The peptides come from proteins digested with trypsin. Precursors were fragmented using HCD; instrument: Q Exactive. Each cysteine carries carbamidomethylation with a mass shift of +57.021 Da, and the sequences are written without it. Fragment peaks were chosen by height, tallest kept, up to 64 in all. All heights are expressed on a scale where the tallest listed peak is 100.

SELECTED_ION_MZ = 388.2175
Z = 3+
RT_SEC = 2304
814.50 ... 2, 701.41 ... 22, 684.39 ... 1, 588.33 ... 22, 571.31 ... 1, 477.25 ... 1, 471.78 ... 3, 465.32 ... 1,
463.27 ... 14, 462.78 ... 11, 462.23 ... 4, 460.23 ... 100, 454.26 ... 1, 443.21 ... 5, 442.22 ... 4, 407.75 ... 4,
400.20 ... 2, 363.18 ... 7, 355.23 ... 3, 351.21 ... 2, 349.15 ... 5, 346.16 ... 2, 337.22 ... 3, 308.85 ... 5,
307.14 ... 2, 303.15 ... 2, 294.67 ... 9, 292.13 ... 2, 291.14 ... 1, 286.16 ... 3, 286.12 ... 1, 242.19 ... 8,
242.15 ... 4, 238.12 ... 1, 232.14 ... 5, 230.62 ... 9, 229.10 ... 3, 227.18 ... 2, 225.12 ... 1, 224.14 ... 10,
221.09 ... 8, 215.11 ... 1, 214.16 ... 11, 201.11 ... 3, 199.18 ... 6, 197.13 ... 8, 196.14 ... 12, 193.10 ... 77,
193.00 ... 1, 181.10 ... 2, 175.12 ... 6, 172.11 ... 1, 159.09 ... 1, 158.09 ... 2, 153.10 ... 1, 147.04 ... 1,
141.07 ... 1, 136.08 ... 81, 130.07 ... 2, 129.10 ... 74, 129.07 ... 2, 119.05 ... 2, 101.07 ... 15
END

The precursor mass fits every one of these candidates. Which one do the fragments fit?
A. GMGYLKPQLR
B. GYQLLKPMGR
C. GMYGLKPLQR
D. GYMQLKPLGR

Best fit: B
Totals of matched b and y ions: 1 for A, 15 for B, 1 for C and 4 for D.

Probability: 99%
Assignments:
* 175.12 = y1 +R
* 232.14 = y2 +G
* 363.18 = y3 +M
* 460.23 = y4 +P
* 230.62 = y4^2+
* 588.33 = y5 +K
* 294.67 = y5^2+
* 701.41 = y6 +L
* 351.21 = y6^2+
* 814.50 = y7 +L
* 407.75 = y7^2+
* 471.78 = y8^2+ +Q
* 221.09 = b2 +GY
* 349.15 = b3 +Q
* 462.23 = b4 +L
* 158.09 = y1-NH3
* 215.11 = y2-NH3
* 346.16 = y3-NH3
* 442.22 = y4-H2O
* 443.21 = y4-NH3
* 571.31 = y5-NH3
* 286.16 = y5-NH3^2+
* 684.39 = y6-NH3
* 463.27 = y8-NH3^2+
* 193.10 = a2
* 199.18 = int LL-CO
* 201.11 = int PM-CO
* 214.16 = int QL-CO
* 227.18 = int LL
* 229.10 = int PM
* 242.15 = int QL
* 242.19 = int LK
* 286.12 = int PMG
* 292.13 = int YQ
* 355.23 = int QLL
* 101.07 = immonium Q
* 136.08 = immonium Y